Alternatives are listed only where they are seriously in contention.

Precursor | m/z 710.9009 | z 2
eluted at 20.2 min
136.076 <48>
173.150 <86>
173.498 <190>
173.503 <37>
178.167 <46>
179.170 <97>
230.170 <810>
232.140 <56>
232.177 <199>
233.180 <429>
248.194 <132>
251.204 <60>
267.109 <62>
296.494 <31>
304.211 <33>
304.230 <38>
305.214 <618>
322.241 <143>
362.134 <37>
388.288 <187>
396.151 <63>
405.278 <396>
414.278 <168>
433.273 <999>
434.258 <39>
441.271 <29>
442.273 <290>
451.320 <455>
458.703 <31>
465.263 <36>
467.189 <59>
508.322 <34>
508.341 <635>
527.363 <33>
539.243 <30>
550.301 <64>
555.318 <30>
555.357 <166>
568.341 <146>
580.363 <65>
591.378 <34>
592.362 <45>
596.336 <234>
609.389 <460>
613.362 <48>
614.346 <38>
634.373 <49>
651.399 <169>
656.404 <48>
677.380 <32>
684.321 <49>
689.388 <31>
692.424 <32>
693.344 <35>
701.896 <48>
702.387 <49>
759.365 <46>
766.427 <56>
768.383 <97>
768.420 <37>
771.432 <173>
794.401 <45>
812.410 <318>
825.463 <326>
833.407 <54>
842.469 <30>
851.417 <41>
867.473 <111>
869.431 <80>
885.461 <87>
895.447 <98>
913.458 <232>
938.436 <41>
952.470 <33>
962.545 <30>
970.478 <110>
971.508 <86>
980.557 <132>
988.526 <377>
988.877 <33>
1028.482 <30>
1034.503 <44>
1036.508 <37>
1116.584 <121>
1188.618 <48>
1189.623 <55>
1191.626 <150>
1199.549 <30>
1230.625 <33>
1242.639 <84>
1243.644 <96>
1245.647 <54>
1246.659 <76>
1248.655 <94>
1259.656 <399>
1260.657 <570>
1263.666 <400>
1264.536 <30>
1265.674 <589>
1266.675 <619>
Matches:
1. (tmtpro)-QYDTTGK(tmtpro) (good, 95%)
PTMs: a TMTpro tag on the N-terminus and a TMTpro tag on K7
Molecular formula: C50[13C]14H103N11[15N]4O20
Calculated mass: 1419.7855 Da
Precursor error: +1.2 ppm
Taxon: Rattus norvegicus
Measured neutral mass: 1419.787 Da
Residues whose order the peaks leave open: D3-T4
Ions assigned: 451.320 y1, 508.341 y2, 609.389 y3, 825.463 y5, 988.526 y6, 433.273 b1, 596.336 b2, 812.410 b4, 913.458 b5, 970.478 b6, 591.378 y3-H2O, 592.362 y3-NH3, 692.424 y4-H2O, 971.508 y6-NH3, 794.401 b4-H2O, 895.447 b5-H2O, 952.470 b6-H2O, 405.278 a1, 568.341 a2, 885.461 a5, 701.896 parent-H2O^2, 702.387 parent-NH3^2, 136.076 imm Y, 305.214 tag ion

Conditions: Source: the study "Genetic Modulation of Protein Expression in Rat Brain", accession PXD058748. Organism(s): Rattus norvegicus. Recorded for this sample: material: whole brain. The protease used was trypsin. The instrument was Orbitrap Fusion, and the fragmentation method was HCD.